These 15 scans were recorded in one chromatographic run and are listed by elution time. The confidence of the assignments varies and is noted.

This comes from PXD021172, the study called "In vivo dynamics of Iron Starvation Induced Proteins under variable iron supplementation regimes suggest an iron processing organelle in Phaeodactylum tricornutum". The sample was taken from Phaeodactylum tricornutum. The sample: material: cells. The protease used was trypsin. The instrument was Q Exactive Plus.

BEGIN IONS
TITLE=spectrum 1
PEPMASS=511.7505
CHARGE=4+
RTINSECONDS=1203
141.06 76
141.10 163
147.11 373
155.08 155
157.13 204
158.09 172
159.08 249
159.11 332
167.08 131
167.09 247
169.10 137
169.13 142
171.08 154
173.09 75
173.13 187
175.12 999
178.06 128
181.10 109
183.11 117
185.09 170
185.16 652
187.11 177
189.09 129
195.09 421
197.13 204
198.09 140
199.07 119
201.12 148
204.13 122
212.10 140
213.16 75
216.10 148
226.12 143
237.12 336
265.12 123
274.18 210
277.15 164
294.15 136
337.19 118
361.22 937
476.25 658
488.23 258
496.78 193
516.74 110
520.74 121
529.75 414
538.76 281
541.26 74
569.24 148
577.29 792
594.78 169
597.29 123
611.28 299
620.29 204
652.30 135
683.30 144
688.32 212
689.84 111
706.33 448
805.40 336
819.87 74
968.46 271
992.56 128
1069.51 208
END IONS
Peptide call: LVGHTSQN[Deamidated]HTYVETDSVR
Match probability: 0.55
Other candidates: LVGHTSQ[Deamidated]NHTYVETDSVR [0.40]
The doubt is over which residue is modified.
What each peak is under the best match: y1 (175.12) | y3 (361.22) | y5 (577.29) | y4 (476.25) | a2 (185.16) | y6 (706.33) | internal GH (195.09) | b10-H2O^2 (529.75) | internal TY-CO (237.12) | y7 (805.40) | internal SV-CO (159.11) | y16^3 (611.28) | b10^2 (538.76) | y8 (968.46) | b9^2 (488.23) | internal GH-CO (167.09) | y6-H2O (688.32) | y2 (274.18) | y9 (1069.51) | b11^2 (620.29) | internal SV (187.11) | y1-NH3 (158.09) | y10-H2O^2 (594.78) | internal TS-H2O (171.08) | internal SQ (216.10) | internal SQ-H2O (198.09) | internal SV-H2O (169.10) | internal VGH (294.15) | y11-H2O^2 (652.30) | internal TS (189.09) | internal TY (265.12) | b2 (213.16)

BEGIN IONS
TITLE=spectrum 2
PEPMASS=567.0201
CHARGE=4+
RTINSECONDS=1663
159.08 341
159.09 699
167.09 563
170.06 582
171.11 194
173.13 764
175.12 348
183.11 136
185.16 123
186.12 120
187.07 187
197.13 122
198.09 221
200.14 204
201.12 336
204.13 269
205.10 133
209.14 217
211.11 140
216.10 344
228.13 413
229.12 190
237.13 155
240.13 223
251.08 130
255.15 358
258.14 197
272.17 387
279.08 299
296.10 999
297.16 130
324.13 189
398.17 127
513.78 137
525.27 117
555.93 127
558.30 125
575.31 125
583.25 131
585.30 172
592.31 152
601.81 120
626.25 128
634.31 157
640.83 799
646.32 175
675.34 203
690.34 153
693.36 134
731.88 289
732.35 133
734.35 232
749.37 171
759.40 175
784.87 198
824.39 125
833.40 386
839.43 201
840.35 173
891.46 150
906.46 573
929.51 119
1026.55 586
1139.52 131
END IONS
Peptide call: WLDANPTAEKEEYEE[Carbamidomethyl]KQK
Match probability: 0.10
Other candidates: WLDANPTAEKE[Carbamidomethyl]EYEEKQK [0.10]; WLDANPTAEKEE[Carbamidomethyl]YEEKQK [0.10]; WLDANPTAEKEEYE[Carbamidomethyl]EKQK [0.10]
The doubt is over which residue is modified.
What each peak is under the best match: immonium W (159.09) | a2 (272.17) | y13^2 (833.40) | y11^2 (734.35) | y5^3 (240.13) | y12^2 (784.87) | y2-NH3 (258.14) | y9^2 (634.31) | y8 (1139.52) | b5-NH3 (583.25) | y13^3 (555.93) | y13-H2O^2 (824.39)

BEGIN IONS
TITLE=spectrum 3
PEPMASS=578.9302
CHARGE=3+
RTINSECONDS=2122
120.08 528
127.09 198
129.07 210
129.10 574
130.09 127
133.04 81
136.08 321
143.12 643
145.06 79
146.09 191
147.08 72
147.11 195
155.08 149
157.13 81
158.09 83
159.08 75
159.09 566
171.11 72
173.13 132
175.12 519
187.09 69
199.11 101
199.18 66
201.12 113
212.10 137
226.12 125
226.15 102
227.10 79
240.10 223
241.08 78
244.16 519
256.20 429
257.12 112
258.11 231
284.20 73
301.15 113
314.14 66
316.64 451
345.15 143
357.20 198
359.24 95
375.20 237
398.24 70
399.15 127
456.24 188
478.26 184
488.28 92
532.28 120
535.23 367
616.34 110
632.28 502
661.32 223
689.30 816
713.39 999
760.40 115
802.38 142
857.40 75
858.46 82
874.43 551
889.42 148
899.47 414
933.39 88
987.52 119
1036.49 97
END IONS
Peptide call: [Carbamidomethyl]-DGPEDKFSLGPC[Carbamidomethyl]AER
Match probability: 0.40
Other candidates: DGPED[Carbamidomethyl]KFSLGPC[Carbamidomethyl]AER [0.15]; DGPE[Carbamidomethyl]DKFSLGPC[Carbamidomethyl]AER [0.05]; D[Carbamidomethyl]GPEDKFSLGPC[Carbamidomethyl]AER [0.05]
The doubt is over which residue is modified.
What each peak is under the best match: y6 (689.30) | immonium F (120.08) | y1 (175.12) | y5 (632.28) | y5^2 (316.64) | y4 (535.23) | y3 (375.20) | y8 (889.42) | y6^2 (345.15) | y7 (802.38) | internal GPED (399.15) | y9 (1036.49) | b8 (933.39) | y1-NH3 (158.09) | immonium C(cam) (133.04) | a1 (145.06)

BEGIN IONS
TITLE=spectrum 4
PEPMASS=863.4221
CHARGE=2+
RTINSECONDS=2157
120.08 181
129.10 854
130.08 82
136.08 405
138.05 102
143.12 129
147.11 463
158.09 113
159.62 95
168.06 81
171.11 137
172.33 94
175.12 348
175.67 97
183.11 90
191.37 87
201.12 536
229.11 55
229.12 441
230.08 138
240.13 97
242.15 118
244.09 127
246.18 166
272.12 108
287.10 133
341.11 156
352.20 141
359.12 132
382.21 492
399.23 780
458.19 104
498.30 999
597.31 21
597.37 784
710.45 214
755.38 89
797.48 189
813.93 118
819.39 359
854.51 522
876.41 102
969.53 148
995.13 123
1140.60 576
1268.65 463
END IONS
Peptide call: VENDGAGNDGSLVVH[Oxidation]VK
Match probability: 0.90
Formula: C71H116N22O28
Calculated mass: 1724.8329 Da
What each peak is: y4 (498.30) | y1-H2O (129.10) | y5 (597.37) | y3 (399.23) | y11 (1140.60) | a2 (201.12) | y8 (854.51) | y3-NH3 (382.21) | y1 (147.11) | y13 (1268.65) | b2 (229.12) | y6 (710.45) | y7 (797.48) | y2 (246.18) | internal END-H2O (341.11) | y9 (969.53) | internal VVH[Oxidation] (352.20) | internal ND (230.08) | internal NDG (287.10) | internal END (359.12) | internal EN (244.09) | b4 (458.19) | y1-NH3 (130.08) | y12-H2O^2 (597.31)

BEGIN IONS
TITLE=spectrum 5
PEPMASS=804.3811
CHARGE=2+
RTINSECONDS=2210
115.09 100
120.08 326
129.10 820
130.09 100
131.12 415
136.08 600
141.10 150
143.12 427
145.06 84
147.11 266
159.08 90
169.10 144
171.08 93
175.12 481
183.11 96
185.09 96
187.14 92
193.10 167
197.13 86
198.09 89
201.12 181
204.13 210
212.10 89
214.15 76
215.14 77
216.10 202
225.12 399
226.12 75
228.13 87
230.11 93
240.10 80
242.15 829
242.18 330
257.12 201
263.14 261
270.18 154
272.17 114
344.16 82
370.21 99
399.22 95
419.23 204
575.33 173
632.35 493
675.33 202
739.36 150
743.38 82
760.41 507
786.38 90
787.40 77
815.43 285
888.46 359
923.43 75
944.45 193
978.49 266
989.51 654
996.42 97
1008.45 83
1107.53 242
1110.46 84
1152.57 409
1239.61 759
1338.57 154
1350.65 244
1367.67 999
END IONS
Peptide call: [Carbamidomethyl]-LVEVNPDSEEYTR
Match probability: 0.35
What each peak is: immonium Y (136.08) | y1 (175.12) | a1 (143.12) | a2 (242.18) | b2 (270.18) | y11 (1338.57) | y8 (996.42) | b3 (399.22) | y9 (1110.46)

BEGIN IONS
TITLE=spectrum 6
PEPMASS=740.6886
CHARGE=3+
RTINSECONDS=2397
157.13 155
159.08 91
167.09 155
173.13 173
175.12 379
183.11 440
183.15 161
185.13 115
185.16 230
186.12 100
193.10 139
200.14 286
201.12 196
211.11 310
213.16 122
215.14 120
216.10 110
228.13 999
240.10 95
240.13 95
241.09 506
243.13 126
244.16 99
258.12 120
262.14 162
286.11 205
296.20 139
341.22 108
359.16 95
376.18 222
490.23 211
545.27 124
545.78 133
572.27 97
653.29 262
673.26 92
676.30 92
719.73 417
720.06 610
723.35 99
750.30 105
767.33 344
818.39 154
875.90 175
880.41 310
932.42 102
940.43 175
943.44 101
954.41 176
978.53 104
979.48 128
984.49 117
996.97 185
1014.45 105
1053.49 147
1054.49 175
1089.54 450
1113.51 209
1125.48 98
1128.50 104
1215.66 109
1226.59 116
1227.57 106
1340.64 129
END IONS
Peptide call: LNLEDND[Carbamidomethyl]RDVVINYNNDK
Match probability: 0.35
Other candidates: LNLEDNDRD[Carbamidomethyl]VVINYNNDK [0.35]
The doubt is over which residue is modified.
What each peak is under the best match: b2 (228.13) | y6 (767.33) | y7 (880.41) | b2-NH3 (211.11) | a2 (200.14) | y5 (653.29) | y3 (376.18) | y4 (490.23) | y16^2 (996.97) | y14^2 (875.90) | y15^2 (940.43) | y2 (262.14) | y13^2 (818.39) | b11 (1340.64) | y8 (979.48) | b3 (341.22) | y6-NH3 (750.30) | b9-NH3 (1125.48) | y3-NH3 (359.16)

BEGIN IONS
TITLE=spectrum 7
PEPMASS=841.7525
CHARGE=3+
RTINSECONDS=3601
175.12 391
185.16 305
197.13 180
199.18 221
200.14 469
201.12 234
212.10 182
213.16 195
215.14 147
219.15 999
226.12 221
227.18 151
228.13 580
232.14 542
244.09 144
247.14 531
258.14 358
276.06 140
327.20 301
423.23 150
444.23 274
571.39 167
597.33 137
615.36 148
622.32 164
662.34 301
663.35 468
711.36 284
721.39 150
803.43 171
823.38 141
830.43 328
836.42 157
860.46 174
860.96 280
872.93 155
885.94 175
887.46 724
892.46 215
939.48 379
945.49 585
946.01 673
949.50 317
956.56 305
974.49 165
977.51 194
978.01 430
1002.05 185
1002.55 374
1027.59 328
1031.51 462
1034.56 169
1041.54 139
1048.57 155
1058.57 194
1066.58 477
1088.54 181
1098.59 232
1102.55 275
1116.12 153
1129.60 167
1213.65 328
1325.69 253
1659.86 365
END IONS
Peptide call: FVIDC[Carbamidomethyl]TQPVDD[Carbamidomethyl]KVLDVAQFEK
Match probability: 0.15
Other candidates: FVIDC[Carbamidomethyl]TQPVD[Carbamidomethyl]DKVLDVAQFEK [0.15]
The doubt is over which residue is modified.
What each peak is under the best match: a2 (219.15) | b2 (247.14) | y14 (1659.86) | y2-H2O (258.14) | y14^2 (830.43) | y8 (949.50) | internal PVDD[Carbamidomethyl]KV (711.36) | y15-NH3^2 (885.94) | y5 (622.32) | y7 (836.42) | y9 (1048.57) | y6 (721.39) | y3 (423.23)

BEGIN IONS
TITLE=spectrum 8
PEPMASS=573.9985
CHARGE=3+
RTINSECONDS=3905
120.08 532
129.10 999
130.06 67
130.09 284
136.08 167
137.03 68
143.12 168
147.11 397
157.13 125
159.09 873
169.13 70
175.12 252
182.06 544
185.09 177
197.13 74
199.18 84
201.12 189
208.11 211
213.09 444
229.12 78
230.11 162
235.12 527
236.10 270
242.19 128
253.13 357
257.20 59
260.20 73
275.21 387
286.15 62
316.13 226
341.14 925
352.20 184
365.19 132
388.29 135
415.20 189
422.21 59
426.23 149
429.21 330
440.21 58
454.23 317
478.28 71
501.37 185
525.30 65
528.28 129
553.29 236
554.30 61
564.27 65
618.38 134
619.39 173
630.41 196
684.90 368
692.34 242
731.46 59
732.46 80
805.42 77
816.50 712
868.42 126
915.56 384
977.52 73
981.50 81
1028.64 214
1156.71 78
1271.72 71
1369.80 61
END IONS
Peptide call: VH[Oxidation]VPDQLVWELIKK
Match probability: 0.75
What each peak is: y1-H2O (129.10) | internal PDQ (341.14) | immonium W (159.09) | y6 (816.50) | b2-H2O (235.12) | y1 (147.11) | y2 (275.21) | y7 (915.56) | y11^2 (684.90) | b2 (253.13) | internal WEL (429.21) | internal PDQL (454.23) | y1-NH3 (130.09) | b6 (692.34) | y8 (1028.64) | y5 (630.41) | internal VWE (415.20) | y4 (501.37) | b3 (352.20) | y3 (388.29) | internal LVWE (528.28) | y9 (1156.71) | b7 (805.42) | y10 (1271.72) | b5 (564.27) | y2-H2O (257.20) | internal VPDQ (440.21)

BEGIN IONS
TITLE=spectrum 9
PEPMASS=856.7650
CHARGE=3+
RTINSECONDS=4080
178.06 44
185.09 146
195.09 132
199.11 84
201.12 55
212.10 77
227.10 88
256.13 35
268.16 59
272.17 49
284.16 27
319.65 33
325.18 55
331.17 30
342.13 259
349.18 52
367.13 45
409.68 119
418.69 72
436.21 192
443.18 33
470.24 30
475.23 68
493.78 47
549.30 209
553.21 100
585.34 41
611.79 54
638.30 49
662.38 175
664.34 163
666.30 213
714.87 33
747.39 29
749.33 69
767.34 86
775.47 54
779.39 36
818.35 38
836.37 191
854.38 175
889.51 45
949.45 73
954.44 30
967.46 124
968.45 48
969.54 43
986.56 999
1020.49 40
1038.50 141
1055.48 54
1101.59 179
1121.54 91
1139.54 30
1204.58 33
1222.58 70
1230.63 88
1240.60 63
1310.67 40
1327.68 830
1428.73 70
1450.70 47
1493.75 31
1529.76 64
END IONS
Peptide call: GHGDWITSLATTPEDPNLLLSSSR picked at isotope +1
Match probability: 0.99
Formula: C111H175N31O39
Calculated mass: 2566.2663 Da
What each peak is: y9 (986.56) | y12 (1327.68) | internal PED (342.13) | b6 (666.30) | y5 (549.30) | y4 (436.21) | b8-H2O (836.37) | y10 (1101.59) | b8 (854.38) | y6 (662.38) | y12^2 (664.34) | b10 (1038.50) | b2 (195.09) | b9 (967.46) | b5 (553.21) | b11-H2O (1121.54) | y11 (1230.63) | internal PE (227.10) | b7 (767.34) | internal TP (199.11) | internal PN (212.10) | b9-H2O (949.45) | b8-H2O^2 (418.69) | y13 (1428.73) | b12-H2O (1222.58) | b7-H2O (749.33) | b9-H2O^2 (475.23) | y14 (1529.76) | b12 (1240.60) | internal SL (201.12) | internal PNL (325.18) | y7 (775.47) | b12-H2O^2 (611.79) | y3 (349.18) | a6 (638.30) | y9^2 (493.78) | y8 (889.51) | b4 (367.13) | b10-H2O (1020.49) | internal TPED (443.18) | y13^2 (714.87) | y3-H2O (331.17) | b11 (1139.54)

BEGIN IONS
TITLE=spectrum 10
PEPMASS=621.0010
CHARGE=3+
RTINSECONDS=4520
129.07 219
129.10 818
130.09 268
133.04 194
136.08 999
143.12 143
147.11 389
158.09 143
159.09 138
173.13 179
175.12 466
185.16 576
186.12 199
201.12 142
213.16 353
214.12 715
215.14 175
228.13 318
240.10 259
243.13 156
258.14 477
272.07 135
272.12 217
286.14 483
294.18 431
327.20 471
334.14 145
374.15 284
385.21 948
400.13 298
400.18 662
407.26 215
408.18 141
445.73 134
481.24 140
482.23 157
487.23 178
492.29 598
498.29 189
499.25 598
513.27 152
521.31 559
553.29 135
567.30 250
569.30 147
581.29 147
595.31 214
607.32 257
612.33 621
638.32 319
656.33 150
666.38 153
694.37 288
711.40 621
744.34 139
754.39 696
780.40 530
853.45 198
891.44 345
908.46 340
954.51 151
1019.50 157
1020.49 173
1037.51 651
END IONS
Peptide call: LVD[Carbamidomethyl]LNVIEQC[Carbamidomethyl]VNLFK
Match probability: 0.70
What each peak is: b3 (385.21) | y1-H2O (129.10) | internal D[Carbamidomethyl]LN (400.18) | y8 (1037.51) | b5 (612.33) | b6 (711.40) | internal VD[Carbamidomethyl]LN (499.25) | a2 (185.16) | y4 (521.31) | y6 (780.40) | internal LNV (327.20) | y2 (294.18) | y1 (147.11) | b2 (213.16) | y7-NH3 (891.44) | y7 (908.46) | b6-NH3 (694.37) | internal C[Carbamidomethyl]VN (374.15) | y1-NH3 (130.09) | y3 (407.26) | b5-NH3 (595.31) | immonium C(cam) (133.04) | b4 (498.29) | internal C[Carbamidomethyl]VNL (487.23) | y8-H2O (1019.50)

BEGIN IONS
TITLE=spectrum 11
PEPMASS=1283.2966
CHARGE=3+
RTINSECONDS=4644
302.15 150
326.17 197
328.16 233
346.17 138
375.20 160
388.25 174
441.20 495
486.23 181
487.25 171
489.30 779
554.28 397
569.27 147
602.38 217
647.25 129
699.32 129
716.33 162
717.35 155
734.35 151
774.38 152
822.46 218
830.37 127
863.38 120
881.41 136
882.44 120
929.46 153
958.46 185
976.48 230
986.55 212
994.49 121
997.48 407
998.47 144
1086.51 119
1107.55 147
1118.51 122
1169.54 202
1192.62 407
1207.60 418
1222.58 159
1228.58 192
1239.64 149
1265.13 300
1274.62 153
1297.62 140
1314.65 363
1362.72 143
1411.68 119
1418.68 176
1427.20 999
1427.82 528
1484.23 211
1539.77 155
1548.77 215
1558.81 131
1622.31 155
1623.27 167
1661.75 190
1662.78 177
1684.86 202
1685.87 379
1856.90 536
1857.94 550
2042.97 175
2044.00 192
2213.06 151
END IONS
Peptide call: none found

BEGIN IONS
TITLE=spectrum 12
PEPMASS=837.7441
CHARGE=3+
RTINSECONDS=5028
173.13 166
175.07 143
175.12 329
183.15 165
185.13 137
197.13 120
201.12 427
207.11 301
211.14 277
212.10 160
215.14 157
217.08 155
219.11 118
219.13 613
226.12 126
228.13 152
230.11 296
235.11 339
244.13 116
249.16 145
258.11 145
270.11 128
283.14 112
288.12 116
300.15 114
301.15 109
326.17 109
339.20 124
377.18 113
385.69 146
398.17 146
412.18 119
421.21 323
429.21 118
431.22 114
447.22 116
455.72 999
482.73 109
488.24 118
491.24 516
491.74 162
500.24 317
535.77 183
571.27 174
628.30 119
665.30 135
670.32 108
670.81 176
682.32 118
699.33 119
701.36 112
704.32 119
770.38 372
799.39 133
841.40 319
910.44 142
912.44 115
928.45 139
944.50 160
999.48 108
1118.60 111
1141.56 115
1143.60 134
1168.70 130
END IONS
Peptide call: [Carbamidomethyl]-QKDQAAAASAAADTISTLDAFTSSL
Match probability: 0.35
What each peak is: b9-H2O^2 (455.72) | y2 (219.13) | b10-H2O^2 (491.24) | y2-H2O (201.12) | b7 (770.38) | b8^2 (421.21) | b8 (841.40) | b10^2 (500.24) | internal AAS (230.11) | b11^2 (535.77) | b14-NH3^2 (670.81) | b12^2 (571.27) | b10-NH3^2 (491.74) | internal AAS-H2O (212.10) | internal TI (215.14) | internal DT (217.08) | b7^2 (385.69) | internal AAD (258.11) | internal SS (175.07) | b9-H2O (910.44) | b9 (928.45) | internal ADT-H2O (270.11) | internal TI-H2O (197.13) | b5 (628.30) | b3-NH3 (412.18) | b6 (699.33) | b6-NH3 (682.32) | internal AF (219.11) | b3 (429.21) | internal ADT (288.12) | internal KD (244.13) | b12 (1141.56) | internal LDA (300.15) | b7-NH3^2 (377.18) | internal AAAS (301.15) | b14-H2O^2 (670.32) | b10 (999.48)

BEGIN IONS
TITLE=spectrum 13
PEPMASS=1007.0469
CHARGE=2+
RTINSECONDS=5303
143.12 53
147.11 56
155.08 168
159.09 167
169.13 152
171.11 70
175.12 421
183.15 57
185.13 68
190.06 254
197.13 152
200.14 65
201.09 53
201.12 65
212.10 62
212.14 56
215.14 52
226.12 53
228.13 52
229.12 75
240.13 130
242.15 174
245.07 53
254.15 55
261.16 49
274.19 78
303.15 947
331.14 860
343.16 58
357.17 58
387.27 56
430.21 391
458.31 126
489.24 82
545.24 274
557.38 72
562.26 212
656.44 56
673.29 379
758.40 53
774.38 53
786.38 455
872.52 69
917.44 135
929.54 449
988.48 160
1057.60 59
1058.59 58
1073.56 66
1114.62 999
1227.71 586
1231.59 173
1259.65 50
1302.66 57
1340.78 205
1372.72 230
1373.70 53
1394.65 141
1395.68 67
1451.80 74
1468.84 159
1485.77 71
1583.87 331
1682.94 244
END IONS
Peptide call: [Carbamidomethyl]-C[Carbamidomethyl]IVDQLLGQGSEVVALVR
Match probability: 0.75
What each peak is: y11 (1114.62) | a2 (303.15) | b2 (331.14) | y12 (1227.71) | b6 (786.38) | y9 (929.54) | y1 (175.12) | b3 (430.21) | b5 (673.29) | y15 (1583.87) | b4 (545.24) | a1 (190.06) | y16 (1682.94) | y13 (1340.78) | internal QL (242.15) | y14 (1468.84) | y4 (458.31) | y2 (274.19) | internal EV (229.12) | y14-NH3 (1451.80) | y5 (557.38) | internal LG (171.11) | y8 (872.52) | internal AL (185.13) | internal EV-CO (201.12) | y10 (1057.60) | internal DQL (357.17) | internal VDQ (343.16) | y6 (656.44) | y3 (387.27) | internal LG-CO (143.12)

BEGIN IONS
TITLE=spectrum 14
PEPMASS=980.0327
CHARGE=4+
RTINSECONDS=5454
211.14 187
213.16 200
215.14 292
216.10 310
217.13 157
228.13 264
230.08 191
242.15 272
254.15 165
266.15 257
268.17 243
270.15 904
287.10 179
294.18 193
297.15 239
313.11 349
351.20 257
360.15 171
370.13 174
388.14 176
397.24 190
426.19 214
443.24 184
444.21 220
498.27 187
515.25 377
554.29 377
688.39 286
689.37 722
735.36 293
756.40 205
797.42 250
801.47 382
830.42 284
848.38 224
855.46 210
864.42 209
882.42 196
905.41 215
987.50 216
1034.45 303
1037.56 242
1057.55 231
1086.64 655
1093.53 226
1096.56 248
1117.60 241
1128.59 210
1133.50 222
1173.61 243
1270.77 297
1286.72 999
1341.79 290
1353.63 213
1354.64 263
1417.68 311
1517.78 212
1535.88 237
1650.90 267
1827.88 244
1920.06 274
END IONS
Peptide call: VIC[Carbamidomethyl]STTADE[Carbamidomethyl]VVLPGLTGQVGVLDGHAALITALETGLLR
Match probability: 0.30
Other candidates: VIC[Carbamidomethyl]STTAD[Carbamidomethyl]EVVLPGLTGQVGVLDGHAALITALETGLLR [0.05]
The doubt is over which residue is modified.
What each peak is under the best match: y26^2 (1286.72) | y10 (1086.64) | y7 (801.47) | internal PGLTGQ (554.29) | b9 (1034.45) | y12 (1270.77) | y13 (1341.79) | y6 (688.39) | y19 (1920.06) | y16 (1650.90) | internal LPG (268.17) | y15 (1535.88) | b8 (848.38) | b10 (1133.50) | b2 (213.16)

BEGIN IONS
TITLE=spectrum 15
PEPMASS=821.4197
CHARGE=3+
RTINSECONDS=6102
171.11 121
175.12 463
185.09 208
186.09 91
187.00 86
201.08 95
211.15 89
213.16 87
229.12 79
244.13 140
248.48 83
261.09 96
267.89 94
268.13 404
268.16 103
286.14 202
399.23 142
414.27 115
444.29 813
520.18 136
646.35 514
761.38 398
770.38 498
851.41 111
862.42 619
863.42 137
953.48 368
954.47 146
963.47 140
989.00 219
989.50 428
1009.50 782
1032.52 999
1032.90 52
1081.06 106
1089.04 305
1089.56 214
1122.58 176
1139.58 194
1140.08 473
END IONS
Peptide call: SPTLSAGVDLLTYLFTDSDGLVR with a sodium ion in place of a proton (+21.982 Da); the site is not settled
Match probability: 0.90
What each peak is: y19^2 (1032.52) | y4 (444.29) | y9 (1009.50) | y8 (862.42) | y6 (646.35) | y21^2 M+1 (1140.08) | y1 (175.12) | y18^2 M+1 (989.50) | b3-H2O (268.13) | y7 (761.38) | y17^2 (953.48) | y20^2 (1089.04) | y18^2 (989.00) | b2 (185.09) | b3 (286.14) | y21^2 (1139.58) | y10 (1122.58) | b4 (399.23) | b10 (963.47) | internal GL (171.11) | internal LV (213.16)